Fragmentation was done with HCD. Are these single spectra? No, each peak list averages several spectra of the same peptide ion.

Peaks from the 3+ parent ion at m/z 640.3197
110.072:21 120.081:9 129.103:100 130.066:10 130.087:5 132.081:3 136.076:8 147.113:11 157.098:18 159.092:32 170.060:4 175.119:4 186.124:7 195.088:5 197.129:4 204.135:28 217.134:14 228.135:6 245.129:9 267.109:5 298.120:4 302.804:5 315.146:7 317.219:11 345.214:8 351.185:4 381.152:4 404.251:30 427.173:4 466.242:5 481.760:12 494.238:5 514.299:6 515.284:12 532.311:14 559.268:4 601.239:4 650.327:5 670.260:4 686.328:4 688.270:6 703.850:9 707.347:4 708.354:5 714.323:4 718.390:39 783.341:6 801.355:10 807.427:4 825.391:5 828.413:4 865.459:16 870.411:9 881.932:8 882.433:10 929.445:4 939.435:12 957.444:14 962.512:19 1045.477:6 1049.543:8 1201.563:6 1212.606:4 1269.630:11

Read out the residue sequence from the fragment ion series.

The neutral mass is 1917.937 Da for the 3+ precursor at m/z 640.3197.

Reading from the C-terminal end, the y series starts at water plus a proton (19.018):
y1 147.113: +128.095 = K
y2 204.135: +57.022 = G
y3 317.219: +113.084 = L/I
y4 404.251: +87.032 = S
y5 532.311: +128.060 = Q
y6 718.390: +186.079 = W
y7 865.459: +147.069 = F
y8 962.512: +97.053 = P
y9 1049.543: +87.031 = S
y10 1212.606: +163.063 = Y
y11 1269.630: +57.024 = G
Last y ion to MH+: 649.31 = an unresolved gap

The b series is read from the N-terminus and starts from a proton (1.007):
b? 157.098: +156.091 = possibly R, or G + V (order not shown)
b? 650.327: +493.229 = an unresolved gap
b? 707.347: +57.020 = G
b? 870.411: +163.064 = Y
b? 957.444: +87.033 = S
b? 1201.563: +244.119 = possibly F + P, or L/I + M (order not shown)

Reading, N- to C-terminus: (156.091 Da)(493.229 Da)GYSPFWQSLGK (unresolved stretches are given as masses). L is written for L/I.

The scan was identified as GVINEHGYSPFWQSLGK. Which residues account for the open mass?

Gap 156.091 -> GV (156.090)
Gap 493.229 -> INEH (493.228)
The peptide's calculated mass is 1917.937 Da.

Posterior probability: 99%
Matched peaks: imm(H) = 110.07, imm(F) = 120.08, a2 = 129.10, y1-NH3 = 130.09, imm(Y) = 136.08, y1 = 147.11, b2 = 157.10, imm(W) = 159.09, y2-H2O = 186.12, int HG = 195.09, y2 = 204.14, int PF-CO = 217.13, int IN = 228.14, int PF = 245.13, int EH = 267.11, int WQ = 315.15, y3 = 317.22, y6-NH3(2+) = 351.19, int NEH = 381.15, y4 = 404.25, y8(2+) = 481.76, int INEH = 494.24, y5-H2O = 514.30, y5-NH3 = 515.28, y5 = 532.31, int PFWQ = 559.27, b6 = 650.33, y12(2+) = 703.85, b7 = 707.35, y6 = 718.39, y14(2+) = 825.39, y7 = 865.46, b8 = 870.41, y15(2+) = 881.93, y15(2+) isotope = 882.43, a9 = 929.45, b9-H2O = 939.44, b9 = 957.44, y8 = 962.51, y9 = 1049.54, b11 = 1201.56, y10 = 1212.61, y11 = 1269.63